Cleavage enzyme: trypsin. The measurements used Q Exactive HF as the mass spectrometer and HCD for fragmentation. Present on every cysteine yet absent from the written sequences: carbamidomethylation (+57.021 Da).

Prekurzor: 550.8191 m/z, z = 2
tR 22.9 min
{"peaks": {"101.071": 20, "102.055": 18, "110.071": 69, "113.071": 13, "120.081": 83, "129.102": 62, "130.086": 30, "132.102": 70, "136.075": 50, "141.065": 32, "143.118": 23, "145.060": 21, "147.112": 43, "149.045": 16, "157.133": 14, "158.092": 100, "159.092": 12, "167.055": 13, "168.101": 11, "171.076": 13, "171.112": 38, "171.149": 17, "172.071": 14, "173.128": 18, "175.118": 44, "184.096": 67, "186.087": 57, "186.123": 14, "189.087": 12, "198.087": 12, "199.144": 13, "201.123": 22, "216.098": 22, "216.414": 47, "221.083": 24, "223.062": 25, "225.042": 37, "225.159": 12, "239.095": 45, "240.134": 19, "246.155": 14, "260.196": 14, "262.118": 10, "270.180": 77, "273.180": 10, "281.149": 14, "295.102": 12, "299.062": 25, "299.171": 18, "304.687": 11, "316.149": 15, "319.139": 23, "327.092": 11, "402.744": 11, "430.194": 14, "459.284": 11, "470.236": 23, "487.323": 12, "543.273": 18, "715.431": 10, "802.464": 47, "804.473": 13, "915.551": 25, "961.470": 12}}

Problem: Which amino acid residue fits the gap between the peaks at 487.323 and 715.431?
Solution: The gap comes to 228.108. The residue that fits is lysine (K) with succinylation, residue mass 228.111.

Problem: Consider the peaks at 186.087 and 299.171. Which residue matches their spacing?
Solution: The residue mass of leucine or isoleucine (L/I) is 113.084, which matches the gap of 113.084.

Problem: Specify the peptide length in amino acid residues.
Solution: The peptide is 9 residues long.

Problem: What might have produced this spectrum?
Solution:
#1 NALSK[+100.0160]NLLK (99%)

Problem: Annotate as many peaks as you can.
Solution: {"129.102": "y1-H2O", "130.086": "y1-NH3", "147.112": "y1", "158.092": "a2", "186.087": "b2", "260.196": "y2", "299.171": "b3", "430.194": "int(SK[+100.0160]N)", "487.323": "y4", "543.273": "int(LSK[+100.0160]N)", "715.431": "y5", "802.464": "y6", "915.551": "y7"}

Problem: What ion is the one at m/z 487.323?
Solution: The signal at m/z 487.323 corresponds to y4, namely the last 4 residues (NLLK), charge 1+.